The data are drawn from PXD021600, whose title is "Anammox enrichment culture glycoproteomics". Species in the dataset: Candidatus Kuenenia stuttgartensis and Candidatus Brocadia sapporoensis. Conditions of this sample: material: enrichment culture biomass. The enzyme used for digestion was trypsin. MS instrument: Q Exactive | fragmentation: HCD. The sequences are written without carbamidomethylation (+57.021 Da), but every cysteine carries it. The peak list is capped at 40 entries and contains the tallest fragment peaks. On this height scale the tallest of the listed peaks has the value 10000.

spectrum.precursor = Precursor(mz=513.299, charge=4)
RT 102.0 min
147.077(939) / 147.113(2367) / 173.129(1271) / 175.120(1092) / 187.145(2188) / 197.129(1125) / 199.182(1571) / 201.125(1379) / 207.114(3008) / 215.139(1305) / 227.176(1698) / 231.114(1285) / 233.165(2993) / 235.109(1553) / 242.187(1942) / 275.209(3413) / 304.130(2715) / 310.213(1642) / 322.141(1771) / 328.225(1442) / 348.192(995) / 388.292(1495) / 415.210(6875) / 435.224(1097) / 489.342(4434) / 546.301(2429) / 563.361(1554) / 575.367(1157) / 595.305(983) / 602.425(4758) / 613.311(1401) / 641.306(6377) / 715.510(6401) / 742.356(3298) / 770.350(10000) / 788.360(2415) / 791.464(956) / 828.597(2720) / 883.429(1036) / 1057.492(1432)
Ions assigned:
| m/z | ion |
|---|---|
| 147.113 | y1 |
| 173.129 | int. IS-CO |
| 187.145 | int. LT-CO |
| 197.129 | int. LT-H2O |
| 199.182 | int. IL-CO |
| 201.125 | int. IS |
| 207.114 | int. SF-CO |
| 215.139 | int. LT |
| 227.176 | int. IL |
| 235.109 | int. SF |
| 242.187 | int. LK |
| 275.209 | y2 |
| 304.130 | int. SSF-H2O |
| 310.213 | int. LLT-H2O |
| 322.141 | int. SSF |
| 328.225 | int. LLT |
| 348.192 | int. SFI |
| 388.292 | y3 |
| 415.210 | b3-H2O |
| 435.224 | int. ISSF |
| 489.342 | y4 |
| 575.367 | y10(2+) |
| 602.425 | y5 |
| 641.306 | b5-H2O |
| 715.510 | y6 |
| 770.350 | b6-H2O |
| 788.360 | b6 |
| 828.597 | y7 |
| 883.429 | b7-H2O |
| 1057.492 | b9-H2O |
Interpretation: EFRPEEISSFILLTLKK, 0.99
Elemental formula: C96H156N22O27 | Matched intensity: 83% | Backbone bonds with an ion: 9 of 16 | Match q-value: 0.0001 | Residues whose order the peaks leave open: E1-E6, S8-F10